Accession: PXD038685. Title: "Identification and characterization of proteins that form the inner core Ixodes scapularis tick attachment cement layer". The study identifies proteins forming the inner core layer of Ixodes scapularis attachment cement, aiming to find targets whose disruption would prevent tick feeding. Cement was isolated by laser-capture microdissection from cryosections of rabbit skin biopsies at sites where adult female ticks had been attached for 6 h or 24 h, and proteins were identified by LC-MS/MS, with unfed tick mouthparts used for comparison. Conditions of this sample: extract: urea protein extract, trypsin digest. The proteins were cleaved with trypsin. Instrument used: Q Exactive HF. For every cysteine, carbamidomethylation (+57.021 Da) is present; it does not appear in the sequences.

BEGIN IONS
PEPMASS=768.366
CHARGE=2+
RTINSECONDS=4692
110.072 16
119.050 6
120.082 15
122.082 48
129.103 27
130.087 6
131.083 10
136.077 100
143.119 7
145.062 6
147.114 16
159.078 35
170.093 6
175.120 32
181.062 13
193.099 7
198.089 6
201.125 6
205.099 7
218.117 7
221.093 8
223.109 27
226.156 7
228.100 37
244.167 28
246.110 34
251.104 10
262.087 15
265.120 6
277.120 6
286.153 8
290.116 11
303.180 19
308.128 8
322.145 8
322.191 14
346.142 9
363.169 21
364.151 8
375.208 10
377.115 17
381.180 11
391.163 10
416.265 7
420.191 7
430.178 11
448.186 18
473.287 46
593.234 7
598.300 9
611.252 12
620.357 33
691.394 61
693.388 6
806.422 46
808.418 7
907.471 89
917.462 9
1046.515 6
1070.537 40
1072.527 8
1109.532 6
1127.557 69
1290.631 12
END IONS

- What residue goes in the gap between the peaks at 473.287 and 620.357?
  Gap 147.070: phenylalanine (F), residue mass 147.068.

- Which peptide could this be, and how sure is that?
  {"TGSYGYTDAFGIQR": "very strong"}

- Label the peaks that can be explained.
  175.12	y1
303.18	y2
416.27	y3
473.29	y4
620.36	y5
691.39	y6
806.42	y7
907.47	y8
1070.54	y9
1127.56	y10
1290.63	y11
159.08	b2
246.11	b3
286.15	y2-NH3
228.10	b3-H2O
391.16	b4-H2O
448.19	b5-H2O
611.25	b6-H2O
131.08	a2
218.12	a3
145.06	internal-GS
193.10	internal-YG-CO
205.10	internal-FG
221.09	internal-YG
223.11	internal-SY-CO
251.10	internal-SY
265.12	internal-YT
290.12	internal-GSY-H2O
308.13	internal-GSY
322.15	internal-GYT
120.08	imm F
136.08	imm Y